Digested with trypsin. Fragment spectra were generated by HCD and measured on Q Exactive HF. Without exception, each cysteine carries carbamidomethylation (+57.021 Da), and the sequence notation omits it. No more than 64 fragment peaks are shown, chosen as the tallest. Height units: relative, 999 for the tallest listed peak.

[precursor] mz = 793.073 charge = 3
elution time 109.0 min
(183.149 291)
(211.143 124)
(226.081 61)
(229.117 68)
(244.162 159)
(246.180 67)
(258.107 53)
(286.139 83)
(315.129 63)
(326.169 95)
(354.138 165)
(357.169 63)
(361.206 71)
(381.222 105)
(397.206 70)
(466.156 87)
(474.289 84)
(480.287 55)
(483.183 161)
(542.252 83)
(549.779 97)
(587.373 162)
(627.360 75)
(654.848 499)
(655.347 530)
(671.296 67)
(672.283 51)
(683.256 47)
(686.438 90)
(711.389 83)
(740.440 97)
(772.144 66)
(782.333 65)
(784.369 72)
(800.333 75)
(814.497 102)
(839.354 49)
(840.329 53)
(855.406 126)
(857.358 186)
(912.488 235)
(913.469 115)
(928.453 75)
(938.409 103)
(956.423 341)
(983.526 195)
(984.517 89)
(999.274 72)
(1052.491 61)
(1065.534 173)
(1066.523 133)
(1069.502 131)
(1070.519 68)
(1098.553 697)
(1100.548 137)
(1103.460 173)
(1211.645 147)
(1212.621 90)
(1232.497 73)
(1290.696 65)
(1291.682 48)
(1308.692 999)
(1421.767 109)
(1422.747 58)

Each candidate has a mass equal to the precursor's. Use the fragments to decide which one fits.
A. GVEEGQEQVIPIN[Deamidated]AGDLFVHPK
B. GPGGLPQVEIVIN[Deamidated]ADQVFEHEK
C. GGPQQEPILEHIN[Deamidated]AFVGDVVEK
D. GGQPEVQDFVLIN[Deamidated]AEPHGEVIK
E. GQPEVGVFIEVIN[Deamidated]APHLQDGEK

Result: A, GVEEGQEQVIPIN[Deamidated]AGDLFVHPK. Matched b and y ions by option: 18 for A, 1 for B, 1 for C, 0 for D and 1 for E.

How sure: confident, 98%
Annotated peaks: int IP-CO = 183.149, int IP = 211.143, int VE = 229.117, y2+ = 244.162, int QE = 258.107, b3+ = 286.139, int EGQ = 315.129, int PIN[Deamidated] = 326.169, y3+ = 381.222, int PIN[Deamidated]A = 397.206, y4+ = 480.287, y10++ = 549.779, y5+ = 627.360, y12++ = 654.848, y12++ isotope = 655.347, y13++ = 711.389, y6+ = 740.440, b8-H2O+ = 839.354, b8-NH3+ = 840.329, b8+ = 857.358, y8+ = 912.488, b9-H2O+ = 938.409, b9+ = 956.423, y9+ = 983.526, b10-NH3+ = 1052.491, b10+ = 1069.502, y10+ = 1098.553, y11+ = 1211.645, y12+ = 1308.692, y13+ = 1421.767